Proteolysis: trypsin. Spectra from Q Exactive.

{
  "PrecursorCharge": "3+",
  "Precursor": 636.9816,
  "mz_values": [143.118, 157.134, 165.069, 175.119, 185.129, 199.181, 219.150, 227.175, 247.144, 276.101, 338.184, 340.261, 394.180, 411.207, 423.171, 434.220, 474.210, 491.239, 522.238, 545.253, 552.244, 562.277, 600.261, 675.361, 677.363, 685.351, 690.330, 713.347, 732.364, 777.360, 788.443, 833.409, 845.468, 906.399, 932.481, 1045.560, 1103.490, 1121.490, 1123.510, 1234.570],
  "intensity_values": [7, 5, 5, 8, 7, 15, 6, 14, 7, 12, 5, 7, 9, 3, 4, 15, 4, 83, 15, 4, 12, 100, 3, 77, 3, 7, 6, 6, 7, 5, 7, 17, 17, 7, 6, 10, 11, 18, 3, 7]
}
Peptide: VFM[Oxidation]QPASEGTGIIAGGAMR 0.99
PTMs: oxidation on M3 | Theoretical neutral mass: 1907.9234 Da | Backbone bonds with an ion: 13 of 18 | Neutral mass: 1907.923 Da | Order taken from the database: V1-F2, P5-A6, G9-T10, G16-M18
Peak assignments: 157.134: internal-IA-CO, 175.119: y1, 185.129: internal-IA, 199.181: internal-II-CO, 219.150: a2, 227.175: internal-II, 247.144: b2, 276.101: internal-M[Oxidation]Q, 338.184: y7 2+, 394.180: b3, 423.171: internal-FM[Oxidation]Q, 434.220: y4, 474.210: y5-NH3, 491.239: y5, 522.238: b4, 545.253: y6-NH3, 562.277: y6, 675.361: y7, 685.351: y15-H2O 2+, 690.330: b6, 777.360: b7, 788.443: y8, 845.468: y9, 906.399: b8, 1103.490: b11-H2O, 1121.490: b11, 1234.570: b12